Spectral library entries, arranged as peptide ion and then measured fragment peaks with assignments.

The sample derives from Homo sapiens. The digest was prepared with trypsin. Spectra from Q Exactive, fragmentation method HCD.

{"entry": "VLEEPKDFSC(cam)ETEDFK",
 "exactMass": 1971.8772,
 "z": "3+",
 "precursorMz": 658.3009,
 "mz": [129.1026, 185.1654, 120.0810, 213.1602, 147.1132, 294.1820, 226.1554, 130.0869, 258.0907, 136.0762, 171.1500, 371.1771, 133.0428, 199.1448, 175.1189, 231.0976, 215.1392, 243.1350, 729.4386, 1099.6050, 630.3594, 167.0816, 1277.5195, 230.0952, 241.0820, 143.1177, 130.0503, 409.2098, 470.2479, 1162.4598, 213.0867, 1015.4058, 529.3100, 514.3182, 129.0657, 928.3953, 284.0885, 842.5198, 130.0655, 1100.5939, 158.0923, 341.1842, 199.1084, 768.3491, 601.7496, 172.3241, 539.2487, 402.2863, 144.2169, 129.8224, 173.9480, 147.1037, 123.5173, 290.0775, 131.0814],
 "intensity": [999, 846, 380, 350, 301, 268, 181, 175, 167, 158, 141, 101, 100, 67, 60, 59, 58, 56, 53, 45, 45, 44, 43, 40, 40, 39, 36, 35, 34, 34, 33, 33, 32, 32, 32, 31, 31, 31, 30, 30, 30, 30, 29, 27, 27, 26, 26, 25, 24, 23, 23, 22, 22, 22, 22],
 "annotation": ["y1-H2O+", "a2+", "imm F", "b2+", "y1+", "y2+", "PK internal", "y1-NH3+", "", "", "", "", "imm C(cam)", "", "", "ET internal", "LE-CO internal", "LE internal", "", "", "", "", "", "", "", "", "", "y3+", "", "", "ET-H2O internal", "y8+", "", "", "", "", "", "", "", "", "", "PKD internal", "", "y6+", "", "", "", "", "", "", "", "", "", "", ""]}
Conf.: high, 99%